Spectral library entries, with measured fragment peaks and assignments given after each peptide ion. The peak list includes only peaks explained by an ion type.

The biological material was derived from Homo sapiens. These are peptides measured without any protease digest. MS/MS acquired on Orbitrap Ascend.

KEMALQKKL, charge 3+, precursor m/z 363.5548
240.135 999 [b_2-H2O]
241.118 599 [b_2-NH3]
260.197 869 [y_2]
372.159 735 [b_3-NH3]
388.293 602 [y_3]
415.233 302 [b_7++]
443.195 659 [b_4-NH3]
460.224 652 [b_4]
498.341 403 [y_4-H2O]
499.325 521 [y_4-NH3]
516.353 388 [y_4]
Reliability: near certain, 99%

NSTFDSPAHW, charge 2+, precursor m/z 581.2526
110.071 226 [imm(H)]
120.081 999 [imm(F)]
159.092 219 [imm(W)]
174.088 137 [a_2]
205.097 249 [y_1]
299.139 919 [y_5++]
712.308 261 [y_6]
859.376 547 [y_7]
960.421 255 [y_8]
Reliability: near certain, 99%

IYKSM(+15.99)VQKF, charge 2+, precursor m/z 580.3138
120.081 343 [imm(F)]
136.076 999 [imm(Y)]
249.160 603 [a_2]
277.156 183 [b_2]
294.181 429 [y_2]
442.240 330 [y_7++]
523.771 327 [y_8++]
691.377 206 [y_6-CH4SO]
755.376 505 [y_6]
819.470 279 [y_7-CH4SO]
866.446 234 [b_7]
883.469 730 [y_7]
1046.538 275 [y_8]
Reliability: near certain, 99%